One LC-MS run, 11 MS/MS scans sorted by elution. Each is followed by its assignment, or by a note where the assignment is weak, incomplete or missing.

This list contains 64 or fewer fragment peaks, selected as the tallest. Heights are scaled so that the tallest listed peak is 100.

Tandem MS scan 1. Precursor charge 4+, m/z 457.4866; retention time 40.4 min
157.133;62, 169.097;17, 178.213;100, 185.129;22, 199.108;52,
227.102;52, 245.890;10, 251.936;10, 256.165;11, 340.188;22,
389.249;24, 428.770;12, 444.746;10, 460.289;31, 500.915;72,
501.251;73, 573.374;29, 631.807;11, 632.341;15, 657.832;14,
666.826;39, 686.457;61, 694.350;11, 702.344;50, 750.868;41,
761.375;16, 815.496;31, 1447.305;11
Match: ALAAPAAEEK(+114.04)EEAREK (good, 90%)
Modified residues: a diglycine remnant of ubiquitin on K10
Neutral mass: 1825.917 Da
Annotated peaks:
157.133;62 [a2+], 169.097;17 [none], 178.213;100 [none], 185.129;22 [b2+], 199.108;52 [none],
227.102;52 [none], 245.890;10 [none], 251.936;10 [none], 256.165;11 [b3+], 340.188;22 [none],
389.249;24 [none], 428.770;12 [none], 444.746;10 [none], 460.289;31 [none], 500.915;72 [y12+++],
501.251;73 [y12+++ isotope], 573.374;29 [none], 631.807;11 [none], 632.341;15 [y5+], 657.832;14 [none],
666.826;39 [y10++], 686.457;61 [none], 694.350;11 [none], 702.344;50 [y11++], 750.868;41 [y12++],
761.375;16 [y6+], 815.496;31 [none], 1447.305;11 [none]

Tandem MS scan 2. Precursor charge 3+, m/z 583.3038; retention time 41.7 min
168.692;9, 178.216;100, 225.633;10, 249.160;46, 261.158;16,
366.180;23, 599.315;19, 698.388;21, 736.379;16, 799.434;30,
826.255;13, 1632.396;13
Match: YIK(+114.04)TSGNATVDHLSK (good, 90%)
Modified residues: a diglycine remnant of ubiquitin on K3
Neutral mass: 1746.890 Da
Annotated peaks:
168.692;9 [none], 178.216;100 [none], 225.633;10 [none], 249.160;46 [a2+], 261.158;16 [none],
366.180;23 [internal DHL], 599.315;19 [y5+], 698.388;21 [y6+], 736.379;16 [y13++], 799.434;30 [y7+],
826.255;13 [none], 1632.396;13 [none]

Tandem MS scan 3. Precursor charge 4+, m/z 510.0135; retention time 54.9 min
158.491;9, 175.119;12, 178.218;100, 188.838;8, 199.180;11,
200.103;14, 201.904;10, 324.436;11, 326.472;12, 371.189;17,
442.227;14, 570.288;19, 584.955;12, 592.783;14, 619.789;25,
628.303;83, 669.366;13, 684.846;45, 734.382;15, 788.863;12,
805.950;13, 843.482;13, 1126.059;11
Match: AQIEQVIANC(+57.02)EHK(+114.04)NLR (good, 90%)
Modified residues: carbamidomethylation on C10 and a diglycine remnant of ubiquitin on K13
Neutral mass: 2036.025 Da
Annotated peaks:
158.491;9 [none], 175.119;12 [y1+], 178.218;100 [none], 188.838;8 [none], 199.180;11 [none],
200.103;14 [b2+], 201.904;10 [none], 324.436;11 [none], 326.472;12 [none], 371.189;17 [internal QIE],
442.227;14 [b4+], 570.288;19 [b5+], 584.955;12 [none], 592.783;14 [y8++], 619.789;25 [y9-NH3++],
628.303;83 [y9++], 669.366;13 [b6+], 684.846;45 [y10++], 734.382;15 [y11++], 788.863;12 [none],
805.950;13 [none], 843.482;13 [none], 1126.059;11 [none]

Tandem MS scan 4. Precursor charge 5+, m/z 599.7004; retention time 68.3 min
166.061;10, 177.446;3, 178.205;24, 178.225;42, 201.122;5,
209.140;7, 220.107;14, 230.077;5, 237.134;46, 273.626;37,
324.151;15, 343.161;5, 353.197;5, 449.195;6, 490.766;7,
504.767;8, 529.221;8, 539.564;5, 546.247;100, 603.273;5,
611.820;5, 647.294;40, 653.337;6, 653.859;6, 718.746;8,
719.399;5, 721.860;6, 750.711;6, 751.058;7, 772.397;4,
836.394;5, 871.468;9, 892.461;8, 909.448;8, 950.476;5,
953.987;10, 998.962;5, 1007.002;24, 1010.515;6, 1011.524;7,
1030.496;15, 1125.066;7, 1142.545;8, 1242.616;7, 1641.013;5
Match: VHPEGK(+114.04)FVVDVDKNIDINDVTPNC(+57.02)R (good, 85%)
Modified residues: a diglycine remnant of ubiquitin on K6 and carbamidomethylation on C24
Neutral mass: 2993.466 Da
Annotated peaks:
166.061;10 [none], 177.446;3 [none], 178.205;24 [none], 178.225;42 [none], 201.122;5 [internal VT],
209.140;7 [a2+], 220.107;14 [none], 230.077;5 [internal ND], 237.134;46 [b2+], 273.626;37 [y4++],
324.151;15 [y5++], 343.161;5 [internal NID], 353.197;5 [none], 449.195;6 [y3+], 490.766;7 [none],
504.767;8 [b8++], 529.221;8 [y4-NH3+], 539.564;5 [none], 546.247;100 [y4+], 603.273;5 [none],
611.820;5 [b10++], 647.294;40 [y5+], 653.337;6 [none], 653.859;6 [none], 718.746;8 [none],
719.399;5 [none], 721.860;6 [none], 750.711;6 [none], 751.058;7 [none], 772.397;4 [internal PEGK(+114.04)FV],
836.394;5 [none], 871.468;9 [none], 892.461;8 [none], 909.448;8 [b7+], 950.476;5 [none],
953.987;10 [b16++], 998.962;5 [none], 1007.002;24 [none], 1010.515;6 [none], 1011.524;7 [none],
1030.496;15 [none], 1125.066;7 [b19++], 1142.545;8 [none], 1242.616;7 [none], 1641.013;5 [none]

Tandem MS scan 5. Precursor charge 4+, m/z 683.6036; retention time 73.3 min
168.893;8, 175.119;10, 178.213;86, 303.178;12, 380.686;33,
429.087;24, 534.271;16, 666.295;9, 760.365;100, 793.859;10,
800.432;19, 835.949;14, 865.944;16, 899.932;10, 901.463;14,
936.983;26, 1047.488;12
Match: KGSK(+114.04)GDC(+57.02)TVLKPTLMAAVPEIMDR (tentative, 45%) or K(+114.04)GSKGDC(+57.02)TVLKPTLMAAVPEIMDR (tentative, 40%)
The doubt is over which residue is modified.
Neutral mass: 2730.385 Da
Annotated peaks under the best match:
168.893;8 [none], 175.119;10 [y1+], 178.213;86 [none], 303.178;12 [none], 380.686;33 [y6++],
429.087;24 [none], 534.271;16 [y4+], 666.295;9 [none], 760.365;100 [y6+], 793.859;10 [none],
800.432;19 [b14++], 835.949;14 [none], 865.944;16 [b15++], 899.932;10 [none], 901.463;14 [b16++],
936.983;26 [b17++], 1047.488;12 [b9+]

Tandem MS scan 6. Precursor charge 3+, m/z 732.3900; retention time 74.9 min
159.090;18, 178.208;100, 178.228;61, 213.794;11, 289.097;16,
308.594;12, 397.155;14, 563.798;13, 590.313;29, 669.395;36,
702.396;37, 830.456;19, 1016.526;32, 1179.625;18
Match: C(+57.02)QLK(+114.04)HTIALWQFLSAHK (good, 90%)
Modified residues: carbamidomethylation on C1 and a diglycine remnant of ubiquitin on K4
Neutral mass: 2194.148 Da
Annotated peaks:
159.090;18 [Imm-W], 178.208;100 [none], 178.228;61 [none], 213.794;11 [none], 289.097;16 [b2+],
308.594;12 [none], 397.155;14 [none], 563.798;13 [none], 590.313;29 [b9++], 669.395;36 [none],
702.396;37 [y6+], 830.456;19 [y7+], 1016.526;32 [y8+], 1179.625;18 [b9+]

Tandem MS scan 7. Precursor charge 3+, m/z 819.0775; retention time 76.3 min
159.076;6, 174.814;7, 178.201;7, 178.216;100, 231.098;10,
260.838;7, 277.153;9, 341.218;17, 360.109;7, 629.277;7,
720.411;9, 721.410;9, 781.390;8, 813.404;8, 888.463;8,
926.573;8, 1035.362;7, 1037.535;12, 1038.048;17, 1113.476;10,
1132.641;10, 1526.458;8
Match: ASDAFHFFQSGQAK(+114.04)VQQGFLK (tentative, 60%)
Neutral mass: 2454.211 Da
Annotated peaks:
159.076;6 [b2+], 174.814;7 [none], 178.201;7 [none], 178.216;100 [none], 231.098;10 [none],
260.838;7 [none], 277.153;9 [none], 341.218;17 [none], 360.109;7 [none], 629.277;7 [b6+],
720.411;9 [y6+], 721.410;9 [none], 781.390;8 [none], 813.404;8 [precursor-NH3+++], 888.463;8 [none],
926.573;8 [none], 1035.362;7 [none], 1037.535;12 [none], 1038.048;17 [none], 1113.476;10 [none],
1132.641;10 [y9+], 1526.458;8 [none]

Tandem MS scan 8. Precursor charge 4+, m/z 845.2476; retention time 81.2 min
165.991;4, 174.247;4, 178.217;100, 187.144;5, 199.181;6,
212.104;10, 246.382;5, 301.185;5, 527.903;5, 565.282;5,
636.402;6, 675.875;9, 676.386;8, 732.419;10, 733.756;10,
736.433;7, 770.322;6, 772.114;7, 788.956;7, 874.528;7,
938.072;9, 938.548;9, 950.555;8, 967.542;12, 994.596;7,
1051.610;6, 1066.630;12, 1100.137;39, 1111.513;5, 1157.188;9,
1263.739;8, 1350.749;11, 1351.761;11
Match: LLGGVTIAQGGVLPNIQAVLLPKK(+114.04)TESHKPGK (speculative, 35%) or LLGGVTIAQGGVLPNIQAVLLPKKTESHK(+114.04)PGK (speculative, 30%) or LLGGVTIAQGGVLPNIQAVLLPK(+114.04)KTESHKPGK (speculative, 25%)
The doubt is over which residue is modified.
Neutral mass: 3376.961 Da
Annotated peaks under the best match:
165.991;4 [none], 174.247;4 [none], 178.217;100 [none], 187.144;5 [none], 199.181;6 [a2+],
212.104;10 [none], 246.382;5 [none], 301.185;5 [y3+], 527.903;5 [none], 565.282;5 [none],
636.402;6 [b7-H2O+], 675.875;9 [y11++], 676.386;8 [none], 732.419;10 [y12++], 733.756;10 [y19+++],
736.433;7 [none], 770.322;6 [none], 772.114;7 [none], 788.956;7 [y13++], 874.528;7 [none],
938.072;9 [none], 938.548;9 [none], 950.555;8 [none], 967.542;12 [b11+], 994.596;7 [y17++],
1051.610;6 [y18++], 1066.630;12 [b12+], 1100.137;39 [y19++], 1111.513;5 [none], 1157.188;9 [none],
1263.739;8 [none], 1350.749;11 [y11+], 1351.761;11 [y11+ isotope]

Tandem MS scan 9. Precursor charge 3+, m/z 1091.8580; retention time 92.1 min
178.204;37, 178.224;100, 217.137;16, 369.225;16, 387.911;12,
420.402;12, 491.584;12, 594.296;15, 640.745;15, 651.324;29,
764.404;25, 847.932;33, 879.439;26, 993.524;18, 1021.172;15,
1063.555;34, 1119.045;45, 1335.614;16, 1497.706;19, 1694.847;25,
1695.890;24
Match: MLPTYVC(+57.02)ATPDGTEK(+114.04)GDFLALDLGGTNFR (tentative, 60%)
Neutral mass: 3272.552 Da
Annotated peaks:
178.204;37 [none], 178.224;100 [none], 217.137;16 [a2+], 369.225;16 [none], 387.911;12 [none],
420.402;12 [none], 491.584;12 [none], 594.296;15 [y5+], 640.745;15 [none], 651.324;29 [y6+],
764.404;25 [y7+], 847.932;33 [none], 879.439;26 [y8+], 993.524;18 [none], 1021.172;15 [none],
1063.555;34 [y10+], 1119.045;45 [y20++], 1335.614;16 [none], 1497.706;19 [none], 1694.847;25 [none],
1695.890;24 [none]

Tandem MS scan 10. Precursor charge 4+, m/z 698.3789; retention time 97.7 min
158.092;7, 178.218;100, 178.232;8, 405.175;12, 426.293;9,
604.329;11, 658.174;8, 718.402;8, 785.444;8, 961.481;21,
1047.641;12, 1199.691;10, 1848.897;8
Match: DAFALAK(+114.04)EKAPSIIFIDELDAIGTK (speculative, 30%) or DAFALAKEK(+114.04)APSIIFIDELDAIGTK (speculative, 30%)
The doubt is over which residue is modified.
Neutral mass: 2789.486 Da
Annotated peaks under the best match:
158.092;7 [none], 178.218;100 [none], 178.232;8 [none], 405.175;12 [b4+], 426.293;9 [none],
604.329;11 [y6+], 658.174;8 [none], 718.402;8 [none], 785.444;8 [b14++], 961.481;21 [y9+],
1047.641;12 [none], 1199.691;10 [none], 1848.897;8 [none]

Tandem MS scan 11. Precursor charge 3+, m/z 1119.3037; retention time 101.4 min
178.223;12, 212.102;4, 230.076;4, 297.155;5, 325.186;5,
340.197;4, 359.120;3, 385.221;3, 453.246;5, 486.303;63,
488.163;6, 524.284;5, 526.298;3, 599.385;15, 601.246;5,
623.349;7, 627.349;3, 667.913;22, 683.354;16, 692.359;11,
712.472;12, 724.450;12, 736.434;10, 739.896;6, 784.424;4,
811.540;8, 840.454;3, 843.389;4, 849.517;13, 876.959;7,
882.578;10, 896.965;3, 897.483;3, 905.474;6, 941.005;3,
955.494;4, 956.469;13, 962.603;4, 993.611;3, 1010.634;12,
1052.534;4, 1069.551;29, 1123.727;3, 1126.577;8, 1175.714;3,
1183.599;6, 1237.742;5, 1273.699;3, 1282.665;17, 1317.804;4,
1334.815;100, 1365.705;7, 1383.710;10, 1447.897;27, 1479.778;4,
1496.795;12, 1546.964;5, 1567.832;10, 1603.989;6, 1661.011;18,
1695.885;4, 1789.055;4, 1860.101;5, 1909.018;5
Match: NDEELNKLLGGVTIAQGGVLPNIQAVLLPK(+114.04)K (firm, 99%)
Modified residues: a diglycine remnant of ubiquitin on K30
Neutral mass: 3354.889 Da
Annotated peaks:
178.223;12 [none], 212.102;4 [internal PN], 230.076;4 [b2+], 297.155;5 [none], 325.186;5 [internal LPN],
340.197;4 [internal PK(+114.04)], 359.120;3 [b3+], 385.221;3 [none], 453.246;5 [internal PNIQ], 486.303;63 [y3+],
488.163;6 [b4+], 524.284;5 [internal PNIQA], 526.298;3 [none], 599.385;15 [y4+], 601.246;5 [b5+],
623.349;7 [internal PNIQAV], 627.349;3 [none], 667.913;22 [y11++], 683.354;16 [b13-H2O++], 692.359;11 [b13++],
712.472;12 [y5+], 724.450;12 [y12++], 736.434;10 [none], 739.896;6 [b14-H2O++], 784.424;4 [b15++],
811.540;8 [y6+], 840.454;3 [none], 843.389;4 [b7+], 849.517;13 [none], 876.959;7 [b17++],
882.578;10 [y7+], 896.965;3 [b18-NH3++], 897.483;3 [none], 905.474;6 [b18++], 941.005;3 [none],
955.494;4 [none], 956.469;13 [b8+], 962.603;4 [none], 993.611;3 [y8-NH3+], 1010.634;12 [y8+],
1052.534;4 [b9-NH3+], 1069.551;29 [b9+], 1123.727;3 [y9+], 1126.577;8 [b10+], 1175.714;3 [none],
1183.599;6 [b11+], 1237.742;5 [none], 1273.699;3 [none], 1282.665;17 [b12+], 1317.804;4 [none],
1334.815;100 [y11+], 1365.705;7 [b13-H2O+], 1383.710;10 [b13+], 1447.897;27 [y12+], 1479.778;4 [b14-NH3+],
1496.795;12 [b14+], 1546.964;5 [y13+], 1567.832;10 [b15+], 1603.989;6 [y14+], 1661.011;18 [y15+],
1695.885;4 [b16+], 1789.055;4 [y16+], 1860.101;5 [y17+], 1909.018;5 [b19+]

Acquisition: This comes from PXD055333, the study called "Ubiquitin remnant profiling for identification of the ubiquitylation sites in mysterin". organism=Homo sapiens. The sample: strain: HEK293T; material: cells; genotype: mysterin ATPase mutant (K2426A/K2775A) overexpression; extract: K-ε-GG ubiquitin remnant peptide enrichment. The protein sample was treated with trypsin for digestion. The instrument in this experiment was Orbitrap Fusion Lumos; ions were fragmented by HCD.